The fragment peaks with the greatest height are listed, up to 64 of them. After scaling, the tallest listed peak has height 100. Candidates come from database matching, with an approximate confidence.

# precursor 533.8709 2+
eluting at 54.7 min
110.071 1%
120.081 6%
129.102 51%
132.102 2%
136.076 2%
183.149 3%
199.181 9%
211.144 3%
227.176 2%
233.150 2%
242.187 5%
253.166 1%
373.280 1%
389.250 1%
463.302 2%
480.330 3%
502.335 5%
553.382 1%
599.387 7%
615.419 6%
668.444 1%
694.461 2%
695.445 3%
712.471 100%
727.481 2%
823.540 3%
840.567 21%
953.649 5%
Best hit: ILKPILRTL
Conf.: very high
Formula: C51H95N13O11
Bond coverage: 8 of 8
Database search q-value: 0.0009
Assigned peaks: y1 132.102, internal-PI-CO 183.149, a2 199.181, internal-PI 211.144, b2 227.176, y2 233.150, internal-LK 242.187, y3 389.250, internal-PILR 480.330, y4 502.335, y5 615.419, y6-H2O 694.461, y6-NH3 695.445, y6 712.471, y7-NH3 823.540, y7 840.567, y8 953.649

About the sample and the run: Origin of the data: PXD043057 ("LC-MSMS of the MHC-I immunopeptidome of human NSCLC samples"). In terms of species, the sample is from Homo sapiens. Recorded for this sample: material: lung tumor tissue; clinical group: non-small cell lung carcinoma; extract: MHC class I immunoprecipitation (W6/32), eluted peptides. These peptides were analyzed without prior protease digestion. MS used: orbitrap.